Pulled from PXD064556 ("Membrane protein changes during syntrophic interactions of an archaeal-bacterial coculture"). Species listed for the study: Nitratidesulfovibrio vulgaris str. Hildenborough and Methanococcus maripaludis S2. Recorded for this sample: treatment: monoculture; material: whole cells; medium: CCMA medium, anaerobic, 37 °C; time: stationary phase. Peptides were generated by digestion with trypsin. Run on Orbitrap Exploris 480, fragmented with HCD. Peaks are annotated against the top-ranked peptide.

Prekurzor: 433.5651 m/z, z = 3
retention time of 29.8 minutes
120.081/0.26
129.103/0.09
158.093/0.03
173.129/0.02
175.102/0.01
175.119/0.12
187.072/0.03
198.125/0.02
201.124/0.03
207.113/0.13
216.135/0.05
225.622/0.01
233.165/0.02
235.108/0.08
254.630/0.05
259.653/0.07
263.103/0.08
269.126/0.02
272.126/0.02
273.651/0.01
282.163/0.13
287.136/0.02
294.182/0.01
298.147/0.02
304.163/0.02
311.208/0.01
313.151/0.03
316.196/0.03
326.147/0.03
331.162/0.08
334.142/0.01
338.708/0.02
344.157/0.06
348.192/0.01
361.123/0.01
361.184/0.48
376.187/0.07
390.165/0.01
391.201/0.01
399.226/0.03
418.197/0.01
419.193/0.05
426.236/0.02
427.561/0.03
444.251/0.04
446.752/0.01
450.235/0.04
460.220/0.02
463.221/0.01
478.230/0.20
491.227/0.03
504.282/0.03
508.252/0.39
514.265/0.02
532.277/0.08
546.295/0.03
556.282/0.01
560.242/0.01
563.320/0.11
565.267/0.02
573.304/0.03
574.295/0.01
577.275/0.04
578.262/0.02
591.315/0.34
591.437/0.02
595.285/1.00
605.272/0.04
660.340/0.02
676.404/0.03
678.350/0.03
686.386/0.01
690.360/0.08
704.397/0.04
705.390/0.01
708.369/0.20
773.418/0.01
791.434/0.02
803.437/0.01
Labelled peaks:
y1: 175.119
y2: 304.163
y3: 361.184
y4: 508.252
y4^2+: 254.630
y5: 595.285
y5^2+: 298.147
y6: 708.369
b2: 216.135
b3: 331.162
b4: 478.230
b5: 591.315
b6: 704.397
b7: 791.434
y1-NH3: 158.093
y2-NH3: 287.136
y3-NH3: 344.157
y4-NH3: 491.227
y5-H2O: 577.275
y5-NH3: 578.262
y6-H2O: 690.360
y7-H2O: 803.437
b2-H2O: 198.125
b3-H2O: 313.151
b4-H2O: 460.220
b5-H2O: 573.304
b6-H2O: 686.386
b7-H2O: 773.418
a4: 450.235
a5: 563.320
a6: 676.404
parent-H2O^3+: 427.561
int. LS-CO: 173.129
int. GE: 187.072
int. LS: 201.124
int. SF-CO: 207.113
int. SF: 235.108
int. DF: 263.103
int. FGE: 334.142
int. LSF: 348.192
int. DFI: 376.187
int. KDF: 391.201
int. KDFI: 504.282
imm(F): 120.081
Rank 1: SKDFILSFGER
Confidence: confident, 99%
Could also be: none found
Monoisotopic mass: 1297.6667 Da | Error: +5.2 ppm | Share of listed intensity explained: 82% | Backbone bonds with an ion: 9 of 10 | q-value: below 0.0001 | Protein match: Aspartokinase (lysC, Q6LYH4) | Protein's organism: Methanococcus maripaludis | Order taken from the database: S1-K2